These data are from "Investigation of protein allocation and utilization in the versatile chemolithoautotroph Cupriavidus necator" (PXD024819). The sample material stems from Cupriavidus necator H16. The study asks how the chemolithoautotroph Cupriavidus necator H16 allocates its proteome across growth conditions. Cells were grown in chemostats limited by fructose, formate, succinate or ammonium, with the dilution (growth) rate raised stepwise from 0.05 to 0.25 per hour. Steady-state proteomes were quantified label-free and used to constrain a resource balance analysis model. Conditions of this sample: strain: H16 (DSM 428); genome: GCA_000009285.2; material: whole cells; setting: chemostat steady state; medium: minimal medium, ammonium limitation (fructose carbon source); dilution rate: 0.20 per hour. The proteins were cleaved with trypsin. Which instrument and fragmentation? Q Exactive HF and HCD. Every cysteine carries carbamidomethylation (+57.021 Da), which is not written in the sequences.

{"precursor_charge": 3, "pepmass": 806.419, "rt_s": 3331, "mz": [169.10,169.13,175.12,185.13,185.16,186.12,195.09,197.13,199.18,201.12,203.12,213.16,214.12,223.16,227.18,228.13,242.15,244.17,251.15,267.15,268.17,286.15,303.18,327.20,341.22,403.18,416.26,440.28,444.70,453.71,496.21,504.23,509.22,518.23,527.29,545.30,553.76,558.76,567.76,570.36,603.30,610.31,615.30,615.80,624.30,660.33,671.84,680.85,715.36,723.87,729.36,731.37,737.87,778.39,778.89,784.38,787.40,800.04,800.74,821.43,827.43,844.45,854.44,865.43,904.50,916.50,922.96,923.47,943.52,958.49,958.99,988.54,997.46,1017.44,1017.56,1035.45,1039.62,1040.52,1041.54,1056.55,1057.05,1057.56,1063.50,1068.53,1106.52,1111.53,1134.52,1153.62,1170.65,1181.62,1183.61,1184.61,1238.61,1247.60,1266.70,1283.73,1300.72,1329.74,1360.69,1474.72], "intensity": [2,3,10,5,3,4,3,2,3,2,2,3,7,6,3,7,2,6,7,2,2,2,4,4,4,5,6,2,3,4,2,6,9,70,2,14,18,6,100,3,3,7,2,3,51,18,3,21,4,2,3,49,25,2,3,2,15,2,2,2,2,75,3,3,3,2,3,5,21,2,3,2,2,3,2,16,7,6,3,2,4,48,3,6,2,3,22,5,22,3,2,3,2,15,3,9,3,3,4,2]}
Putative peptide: HINTHSDTEVLLNVLADELQR
ID confidence: confident
Molecular formula: C103H169N31O36 | Calculated mass: 2416.2347 Da | Explained intensity: 83% | Backbone bonds with an ion: 16 of 20 | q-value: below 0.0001 | From protein: Amidophosphoribosyltransferase (purF, Q0K8I2) | Taxon: Cupriavidus necator | Order taken from the database: H1-I2, N3-H5, S6-D7
Peak labels: {"567.76": "b10^2", "844.45": "y7", "518.23": "b9^2", "624.30": "b11^2", "731.37": "y6", "1057.56": "y9", "737.87": "b13^2", "1170.65": "y10", "1134.52": "b10", "943.52": "y8", "680.85": "b12^2", "660.33": "y5", "1035.45": "b9", "1247.60": "b11", "787.40": "b14^2", "545.30": "y4", "175.12": "y1", "509.22": "b9-H2O^2", "1283.73": "y11", "251.15": "b2", "228.13": "IN internal", "214.12": "NV internal", "558.76": "b10-H2O^2", "223.16": "a2", "416.26": "y3", "185.13": "LA internal", "403.18": "b7^2", "1153.62": "y10-NH3", "1360.69": "b12", "186.12": "NV-CO internal", "327.20": "LNV internal", "453.71": "b8^2", "303.18": "y2", "341.22": "LLN internal", "227.18": "LL internal", "729.36": "b13-NH3^2", "603.30": "b5", "615.80": "b11-H2O^2 iso1", "199.18": "LL-CO internal", "444.70": "b8-H2O^2", "1266.70": "y11-NH3", "185.16": "VL-CO internal", "1017.44": "b9-H2O", "213.16": "VL internal", "671.84": "b12-H2O^2", "778.89": "b14-NH3^2", "800.74": "p-NH3^3", "1474.72": "b13", "615.30": "b11-H2O^2", "527.29": "y4-H2O", "778.39": "b14-H2O^2", "440.28": "VLLN internal", "1106.52": "a10", "827.43": "y7-NH3", "286.15": "y2-NH3", "242.15": "LQ internal"}